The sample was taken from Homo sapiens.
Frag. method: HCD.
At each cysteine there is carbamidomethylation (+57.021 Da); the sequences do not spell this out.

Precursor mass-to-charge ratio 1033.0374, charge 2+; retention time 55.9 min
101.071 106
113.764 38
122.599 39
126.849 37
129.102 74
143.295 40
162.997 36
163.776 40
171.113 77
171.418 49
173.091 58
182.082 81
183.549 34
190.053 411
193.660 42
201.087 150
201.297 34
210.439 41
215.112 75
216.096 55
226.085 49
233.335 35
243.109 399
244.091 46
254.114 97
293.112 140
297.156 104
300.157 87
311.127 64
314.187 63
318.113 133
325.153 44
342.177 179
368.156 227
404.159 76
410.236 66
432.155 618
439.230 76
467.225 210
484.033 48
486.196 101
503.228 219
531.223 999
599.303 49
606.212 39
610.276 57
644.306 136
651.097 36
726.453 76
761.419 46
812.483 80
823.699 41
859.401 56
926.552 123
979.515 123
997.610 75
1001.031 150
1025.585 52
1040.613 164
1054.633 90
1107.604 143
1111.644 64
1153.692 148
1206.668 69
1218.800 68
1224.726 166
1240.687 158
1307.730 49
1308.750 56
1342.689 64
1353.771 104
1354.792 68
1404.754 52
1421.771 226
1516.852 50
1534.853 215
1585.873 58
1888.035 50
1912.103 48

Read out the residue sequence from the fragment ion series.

The precursor ion (m/z 1033.0374, charge 2+) has a neutral mass of 2064.060 Da.

y ions read from the C-terminal end; the starting point is water plus a proton (19.018):
y1 182.082: +163.064 = Y
y2 311.127: +129.045 = E
y? 610.276: +299.149 = a mass that would fit L/I + W
y? 979.515: +369.239 = an unread stretch
y? 1107.604: +128.089 = K
y? 1206.668: +99.064 = V
y? 1307.730: +101.062 = T
y? 1421.771: +114.041 = N
y? 1534.853: +113.082 = L/I
Remaining mass between the last y ion and MH+: 530.21 = an unread stretch

b ions: N-terminus first, starting mass one proton (1.007):
b1 190.053: +189.046 = M(+15.99) with the terminal +42.01
b2 318.113: +128.060 = Q
b3 432.155: +114.042 = N
b4 531.223: +99.068 = V
b5 644.306: +113.083 = L/I
b7 859.401: +215.095 = a mass that would fit N + T, or Q + S

Together the steps give [+42.0106]-M[+15.9949]QNVLNTVK{369.239}{299.149}EY, with each open stretch written as its mass. Leu and Ile weigh the same, so both are written L.

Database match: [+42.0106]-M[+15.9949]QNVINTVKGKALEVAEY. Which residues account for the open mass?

Gap 369.239 -> GKAL (369.238)
Gap 299.149 -> EVA (299.148)
Its calculated mass is 2064.056 Da, and the precursor gives 2064.060.

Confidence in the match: 99%
Ion assignments: b4 (531.223) | b3 (432.155) | b1 (190.053) | QN internal (243.109) | b3-64 (368.156) | y13 (1421.771) | a4 (503.228) | y14 (1534.853) | b4-64 (467.225) | QNV internal (342.177) | AE internal (201.087) | y10 (1107.604) | y2-18 (293.112) | b5 (644.306) | b2 (318.113) | y9 (979.515) | Imm-Q (101.071) | b2-64 (254.114) | EVA internal (300.157) | y1 (182.082) | VA internal (171.113) | a3 (404.159) | y11 (1206.668) | y2 (311.127) | AE-28 internal (173.091) | y5 (610.276) | b7 (859.401) | NT internal (216.096) | y13-17 (1404.754) | y14-18 (1516.852) | y12 (1307.730)